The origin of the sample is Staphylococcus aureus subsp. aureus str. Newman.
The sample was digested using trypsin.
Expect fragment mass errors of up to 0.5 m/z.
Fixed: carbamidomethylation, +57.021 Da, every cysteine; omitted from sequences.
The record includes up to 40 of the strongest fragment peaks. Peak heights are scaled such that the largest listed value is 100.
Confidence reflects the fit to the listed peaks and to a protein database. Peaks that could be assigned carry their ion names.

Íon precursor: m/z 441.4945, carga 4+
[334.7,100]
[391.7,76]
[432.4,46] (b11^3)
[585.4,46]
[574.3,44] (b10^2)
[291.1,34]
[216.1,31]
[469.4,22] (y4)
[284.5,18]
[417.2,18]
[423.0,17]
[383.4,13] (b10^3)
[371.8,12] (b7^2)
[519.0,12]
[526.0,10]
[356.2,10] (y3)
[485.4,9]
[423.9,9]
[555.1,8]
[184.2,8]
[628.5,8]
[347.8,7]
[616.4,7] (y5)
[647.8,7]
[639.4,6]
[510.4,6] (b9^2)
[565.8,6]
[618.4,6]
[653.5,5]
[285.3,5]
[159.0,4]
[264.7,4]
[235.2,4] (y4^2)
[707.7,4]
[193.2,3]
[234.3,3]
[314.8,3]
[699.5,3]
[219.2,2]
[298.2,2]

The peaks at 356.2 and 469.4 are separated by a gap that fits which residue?
The peaks are 113.2 apart, matching leucine or isoleucine (L/I) with residue mass 113.1.

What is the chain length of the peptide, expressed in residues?
Length: 15 residues.

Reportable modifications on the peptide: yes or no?
Yes, the following: a heavy SILAC label on K1 and a heavy SILAC label on K15.

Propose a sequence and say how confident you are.
K(+8.01)ALGNHIYNQFINSK(+8.01) (very strong)

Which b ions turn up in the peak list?
b7, b9, b10 and b11.